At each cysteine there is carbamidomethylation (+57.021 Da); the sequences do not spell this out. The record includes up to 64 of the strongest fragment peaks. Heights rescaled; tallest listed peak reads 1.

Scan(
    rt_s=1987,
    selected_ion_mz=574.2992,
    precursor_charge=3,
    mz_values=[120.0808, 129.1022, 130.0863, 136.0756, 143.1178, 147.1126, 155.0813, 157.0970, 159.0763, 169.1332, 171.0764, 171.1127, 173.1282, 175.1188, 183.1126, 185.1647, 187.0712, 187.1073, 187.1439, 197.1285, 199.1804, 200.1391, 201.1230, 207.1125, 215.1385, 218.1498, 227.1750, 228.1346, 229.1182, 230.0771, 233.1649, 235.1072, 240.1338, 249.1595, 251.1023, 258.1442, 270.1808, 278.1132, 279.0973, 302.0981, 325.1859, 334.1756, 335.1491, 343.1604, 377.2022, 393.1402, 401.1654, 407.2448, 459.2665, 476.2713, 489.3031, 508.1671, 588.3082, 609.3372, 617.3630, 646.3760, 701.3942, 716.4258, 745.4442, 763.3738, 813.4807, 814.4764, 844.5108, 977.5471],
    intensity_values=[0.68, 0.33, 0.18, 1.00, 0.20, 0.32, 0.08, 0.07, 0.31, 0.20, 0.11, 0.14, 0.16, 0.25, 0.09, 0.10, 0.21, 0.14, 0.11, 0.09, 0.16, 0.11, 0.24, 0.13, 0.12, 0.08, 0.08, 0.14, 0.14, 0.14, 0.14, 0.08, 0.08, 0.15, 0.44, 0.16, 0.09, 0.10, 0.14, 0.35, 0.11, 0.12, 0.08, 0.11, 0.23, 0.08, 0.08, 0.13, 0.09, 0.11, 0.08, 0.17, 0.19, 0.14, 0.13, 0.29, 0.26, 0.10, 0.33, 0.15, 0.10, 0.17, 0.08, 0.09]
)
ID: DYNDIISSPVQTLQK 99%
Modified residues: none
Chemical formula: C75H121N19O27
Calculated monoisotopic mass: 1719.8679 Da
Mass error: +4.6 ppm
Intensity explained: 32%
Backbone bonds with an ion: 8 of 14
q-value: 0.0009
Precursor neutral mass: 1719.876 Da
What each peak is: 147.11 -> y(1) +K, 489.30 -> y(4) +TLQ, 617.36 -> y(5) +Q, 716.43 -> y(6) +V, 813.48 -> y(7) +P, 407.24 -> y(7)^2+, 279.10 -> b(2) +DY, 393.14 -> b(3) +N, 508.17 -> b(4) +D, 129.10 -> y(1)-H2O, 130.09 -> y(1)-NH3, 258.14 -> y(2)-NH3, 251.10 -> a(2), 325.19 -> int. PVQ, 343.16 -> int. NDI, 136.08 -> imm. Y

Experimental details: Digestion was done with trypsin. Setup: Q Exactive, HCD.